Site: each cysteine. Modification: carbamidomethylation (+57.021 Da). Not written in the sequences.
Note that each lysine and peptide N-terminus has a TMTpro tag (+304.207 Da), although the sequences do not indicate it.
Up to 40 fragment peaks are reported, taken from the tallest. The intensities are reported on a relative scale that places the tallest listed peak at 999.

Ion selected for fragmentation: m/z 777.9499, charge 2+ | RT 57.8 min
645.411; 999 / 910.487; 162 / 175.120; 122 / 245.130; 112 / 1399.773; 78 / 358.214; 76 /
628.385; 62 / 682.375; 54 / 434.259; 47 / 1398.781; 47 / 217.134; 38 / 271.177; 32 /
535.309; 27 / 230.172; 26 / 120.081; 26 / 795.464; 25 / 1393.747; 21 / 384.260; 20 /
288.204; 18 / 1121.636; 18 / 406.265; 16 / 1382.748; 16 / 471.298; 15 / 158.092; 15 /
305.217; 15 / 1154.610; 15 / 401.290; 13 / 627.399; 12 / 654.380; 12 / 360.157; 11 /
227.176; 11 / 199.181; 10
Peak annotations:
175.120: y1
288.204: y2
401.290: y3
645.411: y5
1121.636: y9
434.259: b1
535.309: b2
682.375: b3
795.464: b4
910.487: b5
1154.610: b7
158.092: y1-NH3
271.177: y2-NH3
384.260: y3-NH3
628.385: y5-NH3
406.265: a1
654.380: a3
199.181: internal IL-CO
217.134: internal PF-CO
227.176: internal IL
245.130: internal PF
358.214: internal PFI
360.157: internal DPF
471.298: internal PFIL
120.081: Imm-F
305.217: tag ion
Proposed sequence: ETFLDPFILR (prob. 99%)
Formula: C68[13C]7H116N14[15N]2O19
Theoretical neutral mass: 1553.8778 Da
Protein: Receptor-type tyrosine-protein phosphatase gamma (Ptprg, Q05909)
Position in protein: 230-239
Protein's organism: Mus musculus
Order not shown by the fragments: P6-F7

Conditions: Taxonomy: Mus musculus. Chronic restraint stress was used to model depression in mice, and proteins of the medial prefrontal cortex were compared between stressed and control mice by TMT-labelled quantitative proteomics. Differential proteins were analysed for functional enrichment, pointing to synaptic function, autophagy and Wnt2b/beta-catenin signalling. The enzyme used for digestion was trypsin. The peptides were measured on Orbitrap Fusion Lumos.